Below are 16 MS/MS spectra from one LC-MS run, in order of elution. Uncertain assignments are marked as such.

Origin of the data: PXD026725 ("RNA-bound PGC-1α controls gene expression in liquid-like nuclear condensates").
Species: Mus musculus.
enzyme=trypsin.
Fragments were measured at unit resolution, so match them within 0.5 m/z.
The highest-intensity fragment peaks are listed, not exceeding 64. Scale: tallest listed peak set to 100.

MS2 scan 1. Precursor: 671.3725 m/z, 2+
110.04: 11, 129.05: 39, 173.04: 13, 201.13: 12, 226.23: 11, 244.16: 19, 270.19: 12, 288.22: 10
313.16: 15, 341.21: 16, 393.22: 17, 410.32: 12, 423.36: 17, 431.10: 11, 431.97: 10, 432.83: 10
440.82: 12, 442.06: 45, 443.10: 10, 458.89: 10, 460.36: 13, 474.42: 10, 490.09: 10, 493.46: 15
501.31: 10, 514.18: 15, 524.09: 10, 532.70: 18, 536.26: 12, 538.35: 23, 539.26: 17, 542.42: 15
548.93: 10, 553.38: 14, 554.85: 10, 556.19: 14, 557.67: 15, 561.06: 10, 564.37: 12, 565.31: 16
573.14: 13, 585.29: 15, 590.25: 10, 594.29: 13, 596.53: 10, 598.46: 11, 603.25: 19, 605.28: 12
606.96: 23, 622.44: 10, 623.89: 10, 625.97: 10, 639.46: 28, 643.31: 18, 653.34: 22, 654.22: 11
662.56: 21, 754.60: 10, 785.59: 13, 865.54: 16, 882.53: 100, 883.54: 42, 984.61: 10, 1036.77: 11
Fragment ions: 129.05 [y1-H2O], 173.04 [a2], 201.13 [b2], 226.23 [y2-H2O], 244.16 [y2], 270.19 [b3-H2O], 288.22 [b3], 341.21 [b4-H2O], 393.22 [y7++], 442.06 [y8++ or b5-H2O], 460.36 [b5], 606.96 [y12++], 662.56 [parent-H2O++], 785.59 [y7], 865.54 [y8-NH3], 882.53 [y8], 883.54 [y8 isotope]
Possible sequences: {"EASATPPSKKTPK": "99%"}

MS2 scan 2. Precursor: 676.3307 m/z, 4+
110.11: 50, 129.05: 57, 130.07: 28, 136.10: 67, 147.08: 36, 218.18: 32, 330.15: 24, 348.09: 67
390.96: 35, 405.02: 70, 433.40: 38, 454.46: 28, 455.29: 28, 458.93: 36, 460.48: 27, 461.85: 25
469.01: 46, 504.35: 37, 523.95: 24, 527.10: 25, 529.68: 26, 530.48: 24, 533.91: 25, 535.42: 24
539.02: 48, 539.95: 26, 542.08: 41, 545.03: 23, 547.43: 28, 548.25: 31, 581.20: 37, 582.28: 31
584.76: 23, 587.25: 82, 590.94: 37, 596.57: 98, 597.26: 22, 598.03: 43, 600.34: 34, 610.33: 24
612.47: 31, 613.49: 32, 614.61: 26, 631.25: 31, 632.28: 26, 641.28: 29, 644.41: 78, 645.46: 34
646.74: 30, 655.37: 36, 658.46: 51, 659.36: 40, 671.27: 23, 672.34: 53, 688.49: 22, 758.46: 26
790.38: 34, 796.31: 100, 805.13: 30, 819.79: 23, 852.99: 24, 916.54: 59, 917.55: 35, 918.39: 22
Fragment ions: none
Possible sequences: no confident match

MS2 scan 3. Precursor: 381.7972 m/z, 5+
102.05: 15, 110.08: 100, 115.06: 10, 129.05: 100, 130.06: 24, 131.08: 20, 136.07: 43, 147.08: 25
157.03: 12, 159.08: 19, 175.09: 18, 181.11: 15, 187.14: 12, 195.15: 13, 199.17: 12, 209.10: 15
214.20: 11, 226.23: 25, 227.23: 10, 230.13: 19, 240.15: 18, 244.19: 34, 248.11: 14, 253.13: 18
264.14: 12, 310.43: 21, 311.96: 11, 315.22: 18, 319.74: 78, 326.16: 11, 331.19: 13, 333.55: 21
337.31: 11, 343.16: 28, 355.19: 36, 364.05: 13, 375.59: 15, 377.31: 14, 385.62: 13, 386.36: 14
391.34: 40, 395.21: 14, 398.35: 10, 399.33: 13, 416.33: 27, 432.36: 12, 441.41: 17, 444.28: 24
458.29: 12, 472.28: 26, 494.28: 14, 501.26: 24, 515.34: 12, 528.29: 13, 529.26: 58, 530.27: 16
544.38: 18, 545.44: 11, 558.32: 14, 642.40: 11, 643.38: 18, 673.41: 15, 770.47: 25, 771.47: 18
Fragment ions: none
Possible sequences: no reliable match

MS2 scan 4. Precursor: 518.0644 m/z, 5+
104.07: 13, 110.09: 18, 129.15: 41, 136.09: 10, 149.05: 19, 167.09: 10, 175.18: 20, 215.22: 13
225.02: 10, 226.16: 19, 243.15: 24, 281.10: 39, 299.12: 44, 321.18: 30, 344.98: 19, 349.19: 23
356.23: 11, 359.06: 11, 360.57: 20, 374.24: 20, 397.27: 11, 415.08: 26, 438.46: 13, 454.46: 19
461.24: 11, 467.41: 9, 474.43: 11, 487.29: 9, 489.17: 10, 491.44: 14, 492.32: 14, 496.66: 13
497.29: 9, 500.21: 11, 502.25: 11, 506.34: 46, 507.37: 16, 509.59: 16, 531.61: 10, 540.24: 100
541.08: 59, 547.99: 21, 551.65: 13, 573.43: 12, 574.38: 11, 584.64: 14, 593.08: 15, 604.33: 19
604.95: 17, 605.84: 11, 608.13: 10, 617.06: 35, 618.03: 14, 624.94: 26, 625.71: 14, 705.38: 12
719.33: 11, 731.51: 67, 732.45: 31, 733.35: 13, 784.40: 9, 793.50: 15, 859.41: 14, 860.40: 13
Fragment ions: 104.07 [Imm-M], 110.09 [Imm-H], 175.18 [y1], 215.22 [a3], 226.16 [b3-NH3], 243.15 [b3], 356.23 [b4-H2O], 374.24 [b4], 506.34 [y4], 507.37 [y4 isotope], 540.24 [b13++ or y10++], 617.06 [b15++], 731.51 [y6], 732.45 [y6 isotope], 793.50 [b9-NH3]
Possible sequences: {"GGKMPGGPKPGGGPGM[Oxidation]GAPGGHPKPPHR": "80%", "GGKM[Oxidation]PGGPKPGGGPGMGAPGGHPKPPHR": "10%"}
The doubt is over which residue is modified.

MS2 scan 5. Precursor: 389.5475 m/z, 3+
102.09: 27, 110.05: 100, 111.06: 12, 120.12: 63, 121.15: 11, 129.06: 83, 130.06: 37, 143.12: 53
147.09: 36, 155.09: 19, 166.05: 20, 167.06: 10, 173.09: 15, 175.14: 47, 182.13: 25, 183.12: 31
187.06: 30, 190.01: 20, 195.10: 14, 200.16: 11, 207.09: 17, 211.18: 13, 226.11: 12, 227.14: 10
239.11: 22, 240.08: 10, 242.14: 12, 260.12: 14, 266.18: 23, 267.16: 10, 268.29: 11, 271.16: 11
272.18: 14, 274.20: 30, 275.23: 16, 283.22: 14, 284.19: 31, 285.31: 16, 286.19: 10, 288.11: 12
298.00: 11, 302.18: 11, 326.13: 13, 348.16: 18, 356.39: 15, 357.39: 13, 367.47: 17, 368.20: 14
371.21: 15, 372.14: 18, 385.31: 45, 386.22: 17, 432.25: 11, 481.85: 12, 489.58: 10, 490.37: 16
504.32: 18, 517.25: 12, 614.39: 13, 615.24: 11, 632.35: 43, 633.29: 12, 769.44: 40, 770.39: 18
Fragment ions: 110.05 [Imm-H], 143.12 [a2], 175.14 [y1], 268.29 [b5++], 271.16 [a3 or y2-NH3], 288.11 [y2], 385.31 [y6++], 504.32 [y4], 632.35 [y5], 633.29 [y5 isotope], 769.44 [y6], 770.39 [y6 isotope]
Possible sequences: {"AVQVHQDTLR": "90%"}

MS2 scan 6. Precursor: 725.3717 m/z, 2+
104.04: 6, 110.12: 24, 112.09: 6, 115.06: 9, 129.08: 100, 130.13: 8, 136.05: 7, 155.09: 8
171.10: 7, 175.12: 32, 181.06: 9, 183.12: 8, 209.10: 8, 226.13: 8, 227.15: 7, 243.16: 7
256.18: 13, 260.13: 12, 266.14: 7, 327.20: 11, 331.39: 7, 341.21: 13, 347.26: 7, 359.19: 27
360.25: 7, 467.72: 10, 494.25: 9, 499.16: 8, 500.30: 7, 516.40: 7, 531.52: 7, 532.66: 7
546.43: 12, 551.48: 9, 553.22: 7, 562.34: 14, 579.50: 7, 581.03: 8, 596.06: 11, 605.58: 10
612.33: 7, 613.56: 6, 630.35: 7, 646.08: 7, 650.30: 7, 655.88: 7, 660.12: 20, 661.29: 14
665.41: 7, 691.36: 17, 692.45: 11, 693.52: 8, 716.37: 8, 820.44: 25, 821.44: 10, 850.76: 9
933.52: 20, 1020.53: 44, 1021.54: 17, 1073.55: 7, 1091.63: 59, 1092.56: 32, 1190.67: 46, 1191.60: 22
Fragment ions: 175.12 [y1], 243.16 [b2-NH3], 260.13 [b2], 331.39 [a3], 341.21 [b3-H2O], 347.26 [y3], 359.19 [b3], 360.25 [b3 isotope], 499.16 [b5-H2O], 546.43 [y10++], 562.34 [y5], 581.03 [b11++], 596.06 [y11++], 612.33 [b6-H2O], 630.35 [b6], 660.12 [y12++], 691.36 [y6], 716.37 [parent-H2O++], 820.44 [y7], 821.44 [y7 isotope], 933.52 [y8], 1020.53 [y9], 1021.54 [y9 isotope], 1073.55 [y10-H2O], 1091.63 [y10], 1092.56 [y10 isotope], 1190.67 [y11], 1191.60 [y11 isotope]
Possible sequences: {"MKVASLEESKGDR": "99%"}

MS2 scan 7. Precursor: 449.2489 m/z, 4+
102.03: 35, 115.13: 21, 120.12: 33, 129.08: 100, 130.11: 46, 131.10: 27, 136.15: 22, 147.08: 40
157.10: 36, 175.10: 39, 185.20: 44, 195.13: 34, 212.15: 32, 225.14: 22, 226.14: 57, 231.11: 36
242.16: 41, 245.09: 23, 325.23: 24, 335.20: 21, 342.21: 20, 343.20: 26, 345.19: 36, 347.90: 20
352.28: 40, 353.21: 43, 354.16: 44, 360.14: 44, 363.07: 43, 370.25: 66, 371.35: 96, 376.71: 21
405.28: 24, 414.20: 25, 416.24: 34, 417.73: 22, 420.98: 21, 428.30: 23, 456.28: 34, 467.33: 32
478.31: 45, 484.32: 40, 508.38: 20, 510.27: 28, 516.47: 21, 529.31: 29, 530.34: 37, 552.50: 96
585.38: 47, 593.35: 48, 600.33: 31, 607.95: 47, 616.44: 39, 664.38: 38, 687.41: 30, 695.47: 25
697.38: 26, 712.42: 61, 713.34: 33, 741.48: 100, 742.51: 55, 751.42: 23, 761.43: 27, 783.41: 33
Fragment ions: 147.08 [y1], 225.14 [b2-NH3 or b4-H2O++], 242.16 [b2], 342.21 [a3], 370.25 [b3], 420.98 [y7++], 467.33 [b4], 516.47 [y4], 600.33 [y10++], 664.38 [y11++], 741.48 [y6], 742.51 [y6 isotope], 751.42 [b13-H2O++]
Possible sequences: {"KLQPQDDEVPQKLQK": "99%"}

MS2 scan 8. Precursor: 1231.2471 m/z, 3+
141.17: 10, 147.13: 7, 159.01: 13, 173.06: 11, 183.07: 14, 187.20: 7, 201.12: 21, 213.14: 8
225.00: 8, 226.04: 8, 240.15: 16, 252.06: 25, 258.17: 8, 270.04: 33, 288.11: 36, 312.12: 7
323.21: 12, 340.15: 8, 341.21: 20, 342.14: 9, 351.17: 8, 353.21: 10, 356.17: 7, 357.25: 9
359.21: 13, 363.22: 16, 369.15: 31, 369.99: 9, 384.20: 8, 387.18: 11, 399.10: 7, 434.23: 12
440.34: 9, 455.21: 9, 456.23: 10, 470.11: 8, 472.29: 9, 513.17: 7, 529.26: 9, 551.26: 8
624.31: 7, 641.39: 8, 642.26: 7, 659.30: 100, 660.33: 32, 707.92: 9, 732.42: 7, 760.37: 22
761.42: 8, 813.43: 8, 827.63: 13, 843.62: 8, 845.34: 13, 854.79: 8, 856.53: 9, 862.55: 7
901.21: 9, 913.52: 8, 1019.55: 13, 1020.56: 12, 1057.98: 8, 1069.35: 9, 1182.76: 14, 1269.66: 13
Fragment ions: 147.13 [y1], 173.06 [a2], 183.07 [b2-H2O], 201.12 [b2], 258.17 [y2-H2O], 270.04 [b3-H2O], 288.11 [b3], 359.21 [a4], 363.22 [y3], 369.15 [b4-H2O], 369.99 [b4-H2O isotope], 387.18 [b4], 434.23 [y4], 472.29 [a5], 641.39 [y6-H2O], 659.30 [y6], 660.33 [y6 isotope], 760.37 [y7], 761.42 [y7 isotope], 856.53 [b9], 1019.55 [y10]
Possible sequences: {"EASVLSPTATSSGKDSHISPVSDAC[Carbamidomethyl]STGTTTPQASEK": "90%"}

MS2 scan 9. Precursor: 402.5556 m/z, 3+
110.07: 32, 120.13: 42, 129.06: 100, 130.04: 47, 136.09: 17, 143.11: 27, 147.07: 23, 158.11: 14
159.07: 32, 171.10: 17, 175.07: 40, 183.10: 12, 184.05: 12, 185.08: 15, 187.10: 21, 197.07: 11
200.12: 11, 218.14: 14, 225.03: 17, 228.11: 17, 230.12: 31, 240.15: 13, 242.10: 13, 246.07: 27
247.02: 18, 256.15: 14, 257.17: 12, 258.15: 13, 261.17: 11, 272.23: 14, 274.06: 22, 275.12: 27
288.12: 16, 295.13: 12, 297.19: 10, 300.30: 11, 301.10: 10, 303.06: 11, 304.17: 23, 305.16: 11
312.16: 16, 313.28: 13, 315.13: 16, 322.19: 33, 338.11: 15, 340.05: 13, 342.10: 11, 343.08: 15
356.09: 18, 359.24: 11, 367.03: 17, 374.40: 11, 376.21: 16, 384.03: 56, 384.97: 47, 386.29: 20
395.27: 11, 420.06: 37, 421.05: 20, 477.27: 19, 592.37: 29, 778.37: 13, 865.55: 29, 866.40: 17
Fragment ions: none
Possible sequences: no confident match

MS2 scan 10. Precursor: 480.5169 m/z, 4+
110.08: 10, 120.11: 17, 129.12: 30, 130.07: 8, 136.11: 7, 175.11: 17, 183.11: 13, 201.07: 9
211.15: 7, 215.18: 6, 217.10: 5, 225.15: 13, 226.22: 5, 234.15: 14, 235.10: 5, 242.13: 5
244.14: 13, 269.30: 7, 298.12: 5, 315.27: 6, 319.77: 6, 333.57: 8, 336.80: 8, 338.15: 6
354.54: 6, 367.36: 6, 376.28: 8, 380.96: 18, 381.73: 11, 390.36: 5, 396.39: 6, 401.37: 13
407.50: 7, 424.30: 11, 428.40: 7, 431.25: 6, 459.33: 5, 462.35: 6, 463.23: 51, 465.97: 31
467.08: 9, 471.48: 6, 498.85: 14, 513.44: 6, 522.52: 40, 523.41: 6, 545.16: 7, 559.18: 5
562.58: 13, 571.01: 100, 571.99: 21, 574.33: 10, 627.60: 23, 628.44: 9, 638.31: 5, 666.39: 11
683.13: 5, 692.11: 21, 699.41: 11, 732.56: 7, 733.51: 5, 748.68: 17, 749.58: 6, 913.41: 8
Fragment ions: 110.08 [Imm-H], 175.11 [y1], 183.11 [b2-NH3], 333.57 [b6++], 336.80 [y5++], 380.96 [y9+++], 390.36 [b7++], 401.37 [y6++], 424.30 [b4], 465.97 [y7++], 522.52 [y8++], 571.01 [y9++], 574.33 [y14+++], 627.60 [y10++], 666.39 [b6], 692.11 [y11++], 748.68 [y12++]
Possible sequences: {"AKSHLELPLEENLNRR": "99%"}

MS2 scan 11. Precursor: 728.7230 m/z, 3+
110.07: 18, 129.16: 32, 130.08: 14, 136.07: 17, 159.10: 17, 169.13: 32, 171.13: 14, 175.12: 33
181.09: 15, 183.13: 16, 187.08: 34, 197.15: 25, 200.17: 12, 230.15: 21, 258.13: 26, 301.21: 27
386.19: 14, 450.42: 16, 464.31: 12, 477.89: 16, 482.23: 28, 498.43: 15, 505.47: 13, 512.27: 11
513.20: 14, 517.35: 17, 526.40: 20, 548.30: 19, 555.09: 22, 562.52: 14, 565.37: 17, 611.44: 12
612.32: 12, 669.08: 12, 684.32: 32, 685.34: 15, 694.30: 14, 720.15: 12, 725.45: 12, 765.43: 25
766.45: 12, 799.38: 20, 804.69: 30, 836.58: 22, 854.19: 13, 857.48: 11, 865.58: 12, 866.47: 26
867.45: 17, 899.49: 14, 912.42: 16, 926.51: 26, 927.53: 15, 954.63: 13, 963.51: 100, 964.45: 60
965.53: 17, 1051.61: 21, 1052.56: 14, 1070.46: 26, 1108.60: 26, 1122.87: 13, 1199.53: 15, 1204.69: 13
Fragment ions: 110.07 [Imm-H], 175.12 [y1], 482.23 [y8++], 512.27 [b10++], 548.30 [y4-NH3], 565.37 [y4], 611.44 [b12++], 694.30 [y5], 765.43 [y6], 766.45 [y6 isotope], 866.47 [y7], 867.45 [y7 isotope], 926.51 [b9 or y17++], 963.51 [y8], 964.45 [y8 isotope]
Possible sequences: {"KFGKHGGTIPVVPTAEFQDR": "99%"}

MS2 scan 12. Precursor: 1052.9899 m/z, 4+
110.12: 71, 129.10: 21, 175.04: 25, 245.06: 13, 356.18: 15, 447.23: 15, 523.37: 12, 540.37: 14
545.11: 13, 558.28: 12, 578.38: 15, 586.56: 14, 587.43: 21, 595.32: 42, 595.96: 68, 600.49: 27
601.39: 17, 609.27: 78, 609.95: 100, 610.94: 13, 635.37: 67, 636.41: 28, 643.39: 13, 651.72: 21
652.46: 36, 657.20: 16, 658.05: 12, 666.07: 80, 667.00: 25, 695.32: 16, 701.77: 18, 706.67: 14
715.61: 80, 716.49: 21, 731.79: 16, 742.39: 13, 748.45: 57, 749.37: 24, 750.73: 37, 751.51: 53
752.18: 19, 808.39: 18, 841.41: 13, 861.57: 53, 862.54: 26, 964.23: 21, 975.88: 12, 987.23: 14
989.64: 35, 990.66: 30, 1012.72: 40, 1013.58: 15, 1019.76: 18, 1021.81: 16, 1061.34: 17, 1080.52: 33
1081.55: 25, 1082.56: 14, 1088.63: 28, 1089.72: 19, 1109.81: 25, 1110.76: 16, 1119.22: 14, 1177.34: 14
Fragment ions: 110.12 [Imm-H], 175.04 [y1], 447.23 [y4], 545.11 [y10++], 558.28 [b6], 578.38 [y5], 609.27 [b12++], 635.37 [y6], 636.41 [y6 isotope], 666.07 [b13++], 695.32 [b7], 715.61 [b14++], 748.45 [y7], 749.37 [y7 isotope], 808.39 [b8], 861.57 [y8], 862.54 [y8 isotope], 987.23 [b19++], 989.64 [y9], 1080.52 [b11], 1081.55 [b11 isotope], 1088.63 [y10], 1089.72 [y10 isotope], 1119.22 [y20++]
Possible sequences: {"C[Carbamidomethyl]GSGPVHISGQHLVAVEEDAESEDEDEEDVKLLGMSGKR": "99%"}

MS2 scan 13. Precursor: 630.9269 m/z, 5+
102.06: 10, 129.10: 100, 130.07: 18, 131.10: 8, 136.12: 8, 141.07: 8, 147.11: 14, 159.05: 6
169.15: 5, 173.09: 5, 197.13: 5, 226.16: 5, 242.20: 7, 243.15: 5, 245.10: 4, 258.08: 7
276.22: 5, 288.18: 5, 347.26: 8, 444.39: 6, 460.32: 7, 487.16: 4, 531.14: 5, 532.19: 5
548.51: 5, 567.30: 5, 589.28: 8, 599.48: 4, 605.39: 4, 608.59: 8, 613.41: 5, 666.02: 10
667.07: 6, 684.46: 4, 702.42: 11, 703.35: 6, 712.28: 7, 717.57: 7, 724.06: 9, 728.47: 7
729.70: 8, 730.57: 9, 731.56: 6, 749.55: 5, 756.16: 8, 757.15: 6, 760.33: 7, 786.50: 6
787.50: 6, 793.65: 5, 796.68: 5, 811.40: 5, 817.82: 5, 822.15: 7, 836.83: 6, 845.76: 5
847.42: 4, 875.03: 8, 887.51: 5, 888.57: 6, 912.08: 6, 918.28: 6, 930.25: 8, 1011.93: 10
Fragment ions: 129.10 [y1-H2O], 147.11 [y1], 242.20 [y2-H2O], 460.32 [y4], 589.28 [y5], 684.46 [y6-H2O], 702.42 [y6], 730.57 [y20+++]
Possible sequences: {"LAHPQRDSGQKPASESLVDETSDIESLLK": "90%"}

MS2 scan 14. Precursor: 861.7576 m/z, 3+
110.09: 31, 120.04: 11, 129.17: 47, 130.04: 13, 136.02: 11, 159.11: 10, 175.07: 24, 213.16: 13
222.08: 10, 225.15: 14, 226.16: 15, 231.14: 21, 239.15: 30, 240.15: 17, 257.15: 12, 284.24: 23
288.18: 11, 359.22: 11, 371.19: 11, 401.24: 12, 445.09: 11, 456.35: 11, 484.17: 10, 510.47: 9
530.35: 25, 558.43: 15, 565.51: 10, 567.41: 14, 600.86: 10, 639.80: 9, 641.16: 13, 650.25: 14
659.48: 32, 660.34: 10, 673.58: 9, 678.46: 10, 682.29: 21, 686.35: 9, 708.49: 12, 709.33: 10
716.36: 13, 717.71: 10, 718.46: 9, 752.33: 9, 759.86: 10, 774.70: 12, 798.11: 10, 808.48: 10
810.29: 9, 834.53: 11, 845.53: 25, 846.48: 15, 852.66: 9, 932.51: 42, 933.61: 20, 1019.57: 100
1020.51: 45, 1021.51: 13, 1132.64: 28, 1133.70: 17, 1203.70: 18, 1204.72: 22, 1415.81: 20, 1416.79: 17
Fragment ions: 110.09 [Imm-H], 129.17 [b2++], 159.11 [Imm-W], 175.07 [y1], 239.15 [b2-H2O], 257.15 [b2], 288.18 [y2], 401.24 [y3], 510.47 [y8++], 530.35 [y4], 639.80 [y17+++], 659.48 [y5], 660.34 [y5 isotope], 708.49 [y12++], 834.53 [b7-H2O], 845.53 [y6], 846.48 [y6 isotope], 932.51 [y7], 933.61 [y7 isotope], 1019.57 [y8], 1020.51 [y8 isotope], 1132.64 [y9], 1133.70 [y9 isotope], 1203.70 [y10], 1415.81 [y12], 1416.79 [y12 isotope]
Possible sequences: {"QKHSWGKDNSPDALSSWEELLR": "99%"}

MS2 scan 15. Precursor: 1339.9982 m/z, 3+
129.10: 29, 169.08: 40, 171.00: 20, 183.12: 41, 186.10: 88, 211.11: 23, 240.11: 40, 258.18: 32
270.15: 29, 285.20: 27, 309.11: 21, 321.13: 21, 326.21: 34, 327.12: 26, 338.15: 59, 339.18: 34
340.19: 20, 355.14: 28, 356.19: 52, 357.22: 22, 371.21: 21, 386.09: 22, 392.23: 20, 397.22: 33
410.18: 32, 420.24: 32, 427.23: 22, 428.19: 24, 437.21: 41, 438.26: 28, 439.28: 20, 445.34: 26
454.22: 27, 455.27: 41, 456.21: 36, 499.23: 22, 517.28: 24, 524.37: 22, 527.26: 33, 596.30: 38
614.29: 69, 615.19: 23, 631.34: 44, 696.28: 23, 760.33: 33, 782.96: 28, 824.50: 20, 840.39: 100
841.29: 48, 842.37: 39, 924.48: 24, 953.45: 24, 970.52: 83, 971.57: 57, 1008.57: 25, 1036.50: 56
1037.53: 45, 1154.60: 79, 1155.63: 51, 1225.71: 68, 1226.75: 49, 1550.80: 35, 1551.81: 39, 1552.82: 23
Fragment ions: 129.10 [y1-H2O], 169.08 [b2-NH3], 186.10 [b2], 258.18 [y2-NH3], 356.19 [b4-H2O], 437.21 [y7++], 455.27 [b5-H2O], 499.23 [y4-H2O], 517.28 [y4], 631.34 [y5], 760.33 [y6], 953.45 [y8-NH3], 970.52 [y8], 971.57 [y8 isotope], 1154.60 [y10], 1155.63 [y10 isotope], 1225.71 [y11], 1226.75 [y11 isotope], 1550.80 [y14], 1551.81 [y14 isotope]
Possible sequences: {"GQSTVPPC[Carbamidomethyl]TASPEPVKAAEQMSTLPIDAPSPLENLEQK": "90%"}

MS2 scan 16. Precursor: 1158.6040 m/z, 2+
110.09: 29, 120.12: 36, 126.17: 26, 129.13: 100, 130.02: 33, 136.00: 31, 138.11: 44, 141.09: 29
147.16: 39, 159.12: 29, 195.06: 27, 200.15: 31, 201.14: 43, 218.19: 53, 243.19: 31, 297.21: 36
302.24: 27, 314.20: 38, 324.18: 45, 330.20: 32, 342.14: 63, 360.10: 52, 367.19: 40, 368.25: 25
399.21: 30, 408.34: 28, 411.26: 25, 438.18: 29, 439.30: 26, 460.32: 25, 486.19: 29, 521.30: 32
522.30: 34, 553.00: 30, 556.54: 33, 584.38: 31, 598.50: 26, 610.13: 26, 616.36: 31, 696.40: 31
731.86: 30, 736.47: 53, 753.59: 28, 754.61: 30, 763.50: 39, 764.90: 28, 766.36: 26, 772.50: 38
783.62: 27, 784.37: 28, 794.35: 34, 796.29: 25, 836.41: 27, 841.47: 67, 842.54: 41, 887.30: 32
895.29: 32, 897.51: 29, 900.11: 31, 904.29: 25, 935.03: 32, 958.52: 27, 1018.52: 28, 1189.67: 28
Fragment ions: 129.13 [y1-H2O], 147.16 [y1], 200.15 [y2-H2O], 218.19 [y2], 342.14 [b3-H2O], 360.10 [b3], 887.30 [y17++], 897.51 [b9], 1189.67 [y11]
Possible sequences: {"ETELAPAKGMVSLSEIEEALAK": "90%"}